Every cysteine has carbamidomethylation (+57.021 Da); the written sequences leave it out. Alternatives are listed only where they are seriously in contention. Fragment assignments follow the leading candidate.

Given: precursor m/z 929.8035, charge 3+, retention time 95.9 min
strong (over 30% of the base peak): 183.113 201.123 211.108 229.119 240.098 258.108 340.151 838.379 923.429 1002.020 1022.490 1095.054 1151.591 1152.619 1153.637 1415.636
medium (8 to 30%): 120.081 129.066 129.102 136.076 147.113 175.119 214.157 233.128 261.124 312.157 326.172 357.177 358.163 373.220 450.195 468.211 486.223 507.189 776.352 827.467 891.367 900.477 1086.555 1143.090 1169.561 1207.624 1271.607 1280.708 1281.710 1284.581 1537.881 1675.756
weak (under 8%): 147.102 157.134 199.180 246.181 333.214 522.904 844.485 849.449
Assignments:
147.113	y1
246.181	y2
333.214	y3
827.467	y7
1152.619	y10
1280.708	y11
1537.881	y14
849.449	y15++
1002.020	y18++
1095.054	y20++
1151.591	y21++
229.119	b2
358.163	b3
486.223	b4
1271.607	b23++
129.102	y1-H2O
1086.555	y20-NH3++
1143.090	y21-NH3++
211.108	b2-H2O
340.151	b3-H2O
468.211	b4-H2O
201.123	a2
240.098	int(EQ-H2O)
258.108	int(EQ)
326.172	int(PLD)
357.177	int(VEQ)
120.081	immonium F
Likeliest peptide: EVEQIGEGFTCGTVKPLDFVTFSVK (confidence 0.99)
Modifications: only the fixed ones
Intensity explained: 58%
Bonds covered: 13 of 24
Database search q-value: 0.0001
Probably mixed in: ALPYMDFVFGNETEAR (2+, m/z 930.44): y1 175.119, y7 776.352, b7 838.379, y9 1022.490, y10 1169.561, y11 1284.581, y12 1415.636

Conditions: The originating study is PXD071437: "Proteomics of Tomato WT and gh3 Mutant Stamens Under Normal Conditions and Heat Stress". Sample species: Solanum lycopersicum. Experimental condition: strain: Micro-Tom; material: stamens from 10 mm floral buds. Proteolysis: trypsin. Data were collected on Q Exactive.